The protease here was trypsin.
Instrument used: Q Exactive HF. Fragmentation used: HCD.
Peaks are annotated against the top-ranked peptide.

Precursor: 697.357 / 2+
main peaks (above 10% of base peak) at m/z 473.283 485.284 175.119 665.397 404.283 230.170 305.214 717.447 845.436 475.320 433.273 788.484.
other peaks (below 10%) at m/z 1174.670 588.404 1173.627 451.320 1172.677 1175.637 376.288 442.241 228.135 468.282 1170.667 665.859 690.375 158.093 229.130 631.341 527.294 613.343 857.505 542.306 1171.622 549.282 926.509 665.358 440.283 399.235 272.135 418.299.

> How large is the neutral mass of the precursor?
1392.699 Da, where the mass equals 2 times (m/z − 1.00728).

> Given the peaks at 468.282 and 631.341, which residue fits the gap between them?
Observed 163.059, residue mass 163.063, matched to tyrosine (Y).

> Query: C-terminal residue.
Arginine, symbol R.

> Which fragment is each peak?
ion	m/z
y1-NH3	158.09
y1	175.12
y2-NH3	272.14
intact tag	305.21
a1	440.28
b1	468.28
y4-CH4SO	485.28
y4	549.28
b2	631.34
precursor-CH4SO++	665.36
precursor-CH4SO++ iso1	665.86
b4	845.44

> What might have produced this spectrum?
(tmtpro)-YYVDLM(ox)NR, probability 0.98

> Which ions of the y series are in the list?
y1 and y4.

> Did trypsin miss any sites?
None present.